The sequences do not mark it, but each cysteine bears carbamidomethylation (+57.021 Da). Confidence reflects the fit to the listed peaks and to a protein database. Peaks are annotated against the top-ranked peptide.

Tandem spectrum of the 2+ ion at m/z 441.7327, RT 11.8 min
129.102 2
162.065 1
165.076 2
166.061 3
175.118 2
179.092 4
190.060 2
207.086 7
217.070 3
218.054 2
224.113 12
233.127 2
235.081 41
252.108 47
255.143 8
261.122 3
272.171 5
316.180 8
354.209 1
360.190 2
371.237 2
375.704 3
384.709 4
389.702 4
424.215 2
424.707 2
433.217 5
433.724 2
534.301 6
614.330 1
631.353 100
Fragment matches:
175.118,y1 +R
272.171,y2 +P
371.237,y3 +V
534.301,y4 +Y
631.353,y5 +P
316.180,y5++
384.709,y6++ +H
252.108,b2 +NH
255.143,y2-NH3
354.209,y3-NH3
614.330,y5-NH3
235.081,b2-NH3
224.113,a2
433.217,p-NH3++
233.127,internal PY-CO
261.122,internal PY
360.190,internal PYV
Top candidate: NHPYVPR
Probability: 99%
Monoisotopic mass: 881.4508 Da | Precursor error: +0.1 ppm | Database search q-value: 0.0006 | Protein: YTH domain-containing protein (C15C6.3, Q9XVT2) | Location: 142-148 | Species: Caenorhabditis elegans | Neutral mass: 881.451 Da

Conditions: Material from Caenorhabditis elegans was analysed. The sample: material: embryos; treatment: heat stress (26 °C); extract: GFP-Trap immunoprecipitation. The digestion used trypsin. Instrument and fragmentation method: Orbitrap Exploris 480, HCD.